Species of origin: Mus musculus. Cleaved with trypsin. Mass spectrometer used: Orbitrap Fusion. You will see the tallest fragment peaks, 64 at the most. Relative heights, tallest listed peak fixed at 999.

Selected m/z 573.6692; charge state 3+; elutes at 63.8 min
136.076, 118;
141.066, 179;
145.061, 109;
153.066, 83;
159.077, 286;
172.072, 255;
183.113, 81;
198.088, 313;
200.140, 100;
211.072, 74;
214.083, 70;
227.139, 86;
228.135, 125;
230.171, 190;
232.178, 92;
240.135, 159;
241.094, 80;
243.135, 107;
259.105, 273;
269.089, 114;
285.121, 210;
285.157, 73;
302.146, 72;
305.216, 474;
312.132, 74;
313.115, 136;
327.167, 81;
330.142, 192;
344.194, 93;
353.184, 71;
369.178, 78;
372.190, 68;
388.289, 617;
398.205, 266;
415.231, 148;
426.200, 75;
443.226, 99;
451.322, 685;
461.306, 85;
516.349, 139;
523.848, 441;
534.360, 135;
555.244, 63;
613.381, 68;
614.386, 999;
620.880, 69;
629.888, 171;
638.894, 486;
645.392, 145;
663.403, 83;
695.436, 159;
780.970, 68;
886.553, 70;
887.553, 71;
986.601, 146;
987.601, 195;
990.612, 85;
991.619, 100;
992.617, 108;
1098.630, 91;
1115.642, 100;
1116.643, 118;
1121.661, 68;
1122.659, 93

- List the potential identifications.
  1. ASGNLETK(tmtpro)YK(tmtpro): 99%

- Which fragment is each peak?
  136.076: immonium Y
141.066: b2-H2O
145.061: int SG
159.077: b2
172.072: int GN
198.088: b3-H2O
200.140: int NL-CO
228.135: int NL
241.094: int SGN-H2O
243.135: int LE
259.105: int SGN
285.157: int GNL
302.146: a4
305.216: cleaved tag
312.132: b4-H2O
313.115: b4-NH3
330.142: b4
372.190: int SGNL
415.231: a5
426.200: b5-NH3
443.226: b5
451.322: y1
516.349: int TK(tmtpro)-H2O
523.848: y3^2+
534.360: int TK(tmtpro)
555.244: b6-NH3
614.386: y2
629.888: y5-H2O^2+
638.894: y5^2+
645.392: int ETK(tmtpro)-H2O
663.403: int ETK(tmtpro)
695.436: y6^2+
780.970: y8^2+

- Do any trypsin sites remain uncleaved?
  Missed cleavages: 1; C-terminal to K8.

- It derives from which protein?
  Non-selective voltage-gated ion channel VDAC3 (Vdac3, Q60931), residues 54 to 63.